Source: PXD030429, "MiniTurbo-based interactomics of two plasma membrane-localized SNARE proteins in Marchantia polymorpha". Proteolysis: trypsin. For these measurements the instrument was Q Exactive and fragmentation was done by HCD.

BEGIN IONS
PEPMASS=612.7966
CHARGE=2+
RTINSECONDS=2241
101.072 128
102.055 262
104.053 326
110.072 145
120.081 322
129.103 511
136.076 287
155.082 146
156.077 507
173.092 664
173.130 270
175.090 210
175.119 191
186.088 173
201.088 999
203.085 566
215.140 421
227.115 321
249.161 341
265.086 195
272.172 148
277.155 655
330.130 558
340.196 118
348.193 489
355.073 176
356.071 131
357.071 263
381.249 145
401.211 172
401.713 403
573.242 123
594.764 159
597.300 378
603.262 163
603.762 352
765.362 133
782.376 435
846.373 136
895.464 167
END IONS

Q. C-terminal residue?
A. H (histidine).

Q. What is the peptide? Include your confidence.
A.
1. AEELGQGEAIAH | very strong, 99%

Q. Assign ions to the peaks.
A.
mz,ion
156.077,y1+
227.115,y2+
340.196,y3+
597.300,y6+
782.376,y8+
895.464,y9+
201.088,b2+
330.130,b3+
173.092,a2+
101.072,Imm-Q
102.055,Imm-E
110.072,Imm-H